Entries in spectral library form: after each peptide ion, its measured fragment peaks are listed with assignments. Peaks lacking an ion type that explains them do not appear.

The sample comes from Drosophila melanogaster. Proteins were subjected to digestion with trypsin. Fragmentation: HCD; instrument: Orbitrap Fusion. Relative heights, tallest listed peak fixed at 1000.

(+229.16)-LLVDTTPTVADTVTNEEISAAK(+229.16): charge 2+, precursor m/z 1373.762
m_z: 199.11 | h: 51 | label: internal TP
m_z: 230.17 | h: 838 | label: intact tag
m_z: 315.26 | h: 216 | label: a1
m_z: 343.25 | h: 608 | label: b1
m_z: 369.21 | h: 35 | label: internal PTVA
m_z: 376.27 | h: 398 | label: y1
m_z: 428.34 | h: 84 | label: a2
m_z: 447.31 | h: 257 | label: y2
m_z: 456.34 | h: 738 | label: b2
m_z: 484.24 | h: 117 | label: internal PTVAD
m_z: 518.35 | h: 240 | label: y3
m_z: 527.41 | h: 78 | label: a3
m_z: 555.41 | h: 395 | label: b3
m_z: 585.29 | h: 39 | label: internal PTVADT
m_z: 605.38 | h: 407 | label: y4
m_z: 670.43 | h: 1000 | label: b4
m_z: 718.47 | h: 196 | label: y5
m_z: 743.49 | h: 85 | label: a5
m_z: 753.47 | h: 87 | label: b5-H2O
m_z: 771.48 | h: 330 | label: b5
m_z: 844.54 | h: 120 | label: a6
m_z: 847.51 | h: 177 | label: y6
m_z: 854.52 | h: 152 | label: b6-H2O
m_z: 872.53 | h: 531 | label: b6
m_z: 976.55 | h: 77 | label: y7
m_z: 1052.62 | h: 35 | label: b8-H2O
m_z: 1070.63 | h: 99 | label: b8
m_z: 1090.59 | h: 118 | label: y8
m_z: 1169.70 | h: 73 | label: b9
m_z: 1191.64 | h: 151 | label: y9
m_z: 1240.73 | h: 53 | label: b10
m_z: 1290.71 | h: 39 | label: y10
m_z: 1291.71 | h: 53 | label: y10 13C
m_z: 1355.76 | h: 72 | label: b11
m_z: 1356.76 | h: 76 | label: b11 13C
m_z: 1365.26 | h: 76 | label: parent-NH3²⁺
m_z: 1391.76 | h: 83 | label: y11
m_z: 1392.76 | h: 116 | label: y11 13C
m_z: 1456.81 | h: 42 | label: b12
m_z: 1506.78 | h: 47 | label: y12
m_z: 1507.79 | h: 65 | label: y12 13C
m_z: 1577.82 | h: 77 | label: y13
m_z: 1578.82 | h: 111 | label: y13 13C
m_z: 1857.97 | h: 53 | label: y16-NH3
m_z: 1874.99 | h: 92 | label: y16
Match probability: 99%

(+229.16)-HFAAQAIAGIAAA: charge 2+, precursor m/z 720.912
m_z: 110.07 | h: 360 | label: imm(H)
m_z: 120.08 | h: 95 | label: imm(F)
m_z: 143.08 | h: 107 | label: y2-H2O
m_z: 157.13 | h: 41 | label: internal AI-CO
m_z: 161.09 | h: 49 | label: y2
m_z: 185.13 | h: 37 | label: internal AI
m_z: 200.10 | h: 43 | label: internal AQ
m_z: 230.17 | h: 446 | label: intact tag
m_z: 242.15 | h: 98 | label: internal IAG
m_z: 367.23 | h: 48 | label: b1
m_z: 419.72 | h: 39 | label: b6-NH3²⁺
m_z: 428.24 | h: 1000 | label: b6²⁺
m_z: 484.78 | h: 132 | label: b7²⁺
m_z: 514.30 | h: 132 | label: b2
m_z: 548.81 | h: 36 | label: b9²⁺
m_z: 585.33 | h: 107 | label: b3
m_z: 656.37 | h: 193 | label: b4
m_z: 784.43 | h: 203 | label: b5
m_z: 827.47 | h: 33 | label: a6
m_z: 855.46 | h: 387 | label: b6
m_z: 968.55 | h: 40 | label: b7
m_z: 1039.59 | h: 48 | label: b8
m_z: 1096.61 | h: 162 | label: b9
Match probability: 99%

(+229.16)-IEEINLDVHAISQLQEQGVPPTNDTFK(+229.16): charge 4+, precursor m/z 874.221
m_z: 110.07 | h: 295 | label: imm(H)
m_z: 120.08 | h: 159 | label: imm(F)
m_z: 230.17 | h: 1000 | label: intact tag
m_z: 376.28 | h: 488 | label: y1
m_z: 526.29 | h: 101 | label: y7²⁺
m_z: 574.81 | h: 608 | label: y8²⁺
m_z: 601.34 | h: 87 | label: b3
m_z: 624.39 | h: 107 | label: y3
m_z: 646.86 | h: 254 | label: b9²⁺
m_z: 682.37 | h: 304 | label: b10²⁺
m_z: 738.92 | h: 149 | label: b11²⁺
m_z: 781.41 | h: 156 | label: y12²⁺
m_z: 782.43 | h: 129 | label: b12²⁺
m_z: 837.46 | h: 95 | label: b13-H2O²⁺
m_z: 846.46 | h: 213 | label: b13²⁺
m_z: 1056.58 | h: 337 | label: b7
m_z: 1148.61 | h: 271 | label: y8
m_z: 1155.65 | h: 182 | label: b8
Match probability: 98%

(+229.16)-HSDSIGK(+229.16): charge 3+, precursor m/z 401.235
m_z: 110.07 | h: 163 | label: imm(H)
m_z: 173.13 | h: 86 | label: internal SI-CO
m_z: 184.12 | h: 122 | label: b1²⁺
m_z: 201.12 | h: 11 | label: internal SI
m_z: 203.07 | h: 31 | label: internal SD
m_z: 218.63 | h: 45 | label: b2-H2O²⁺
m_z: 227.63 | h: 78 | label: b2²⁺
m_z: 230.17 | h: 340 | label: intact tag
m_z: 276.14 | h: 108 | label: b3-H2O²⁺
m_z: 285.15 | h: 358 | label: b3²⁺
m_z: 290.10 | h: 16 | label: internal SDS
m_z: 319.66 | h: 135 | label: b4-H2O²⁺
m_z: 328.66 | h: 127 | label: b4²⁺
m_z: 339.23 | h: 51 | label: a1
m_z: 367.23 | h: 274 | label: b1
m_z: 376.27 | h: 220 | label: y1
m_z: 426.27 | h: 23 | label: a2
m_z: 433.30 | h: 1000 | label: y2
m_z: 454.26 | h: 60 | label: b2
m_z: 546.38 | h: 89 | label: y3
m_z: 551.28 | h: 19 | label: b3-H2O
m_z: 569.29 | h: 403 | label: b3
m_z: 628.32 | h: 76 | label: a4
m_z: 633.41 | h: 43 | label: y4
m_z: 638.31 | h: 118 | label: b4-H2O
m_z: 656.32 | h: 188 | label: b4
Match probability: 99%